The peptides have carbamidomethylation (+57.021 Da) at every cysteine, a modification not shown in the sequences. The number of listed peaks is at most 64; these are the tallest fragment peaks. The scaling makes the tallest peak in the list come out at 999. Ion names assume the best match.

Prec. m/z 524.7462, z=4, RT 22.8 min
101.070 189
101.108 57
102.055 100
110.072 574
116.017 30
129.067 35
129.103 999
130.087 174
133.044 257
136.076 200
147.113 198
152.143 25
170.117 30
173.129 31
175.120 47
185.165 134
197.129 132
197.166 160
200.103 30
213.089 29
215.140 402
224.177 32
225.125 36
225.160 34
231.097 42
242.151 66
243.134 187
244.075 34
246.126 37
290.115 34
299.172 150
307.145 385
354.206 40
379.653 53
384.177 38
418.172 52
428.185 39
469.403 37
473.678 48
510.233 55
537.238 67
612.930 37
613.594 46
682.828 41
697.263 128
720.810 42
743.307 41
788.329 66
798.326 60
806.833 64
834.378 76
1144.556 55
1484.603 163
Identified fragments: imm. Q = 101.070, a1 = 101.108, imm. E = 102.055, imm. H = 110.072, y1-H2O = 129.103, y1-NH3 = 130.087, imm. C(cam) = 133.044, imm. Y = 136.076, y1 = 147.113, b2-H2O = 224.177, b2-NH3 = 225.160, y2-NH3 = 290.115, y2 = 307.145, b3-NH3 = 354.206, y3-H2O = 418.172, y7-NH3++ = 473.678, y4 = 537.238, y5 = 697.263, y12-NH3++ = 798.326, y12++ = 806.833, y11 = 1484.603
Rank 1: KIEIQYSRDEHCTECK (0.90)
Chemical formula: C86H138N26O31S2
Monoisotopic mass: 2094.9463 Da
Precursor error: +4.5 ppm
Matched intensity: 63%
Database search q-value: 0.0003
Protein match: Chaperone protein DnaJ (dnaJ, A0AA87TFE9)
Residues: 153-168
Residues the ladder does not order: K1-I4, Y6-H11, T13-E14

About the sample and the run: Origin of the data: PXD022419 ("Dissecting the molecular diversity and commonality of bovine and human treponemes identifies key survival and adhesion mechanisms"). Sample details: material: cell pellet. Protease for the digest: trypsin. Recorded on Q Exactive.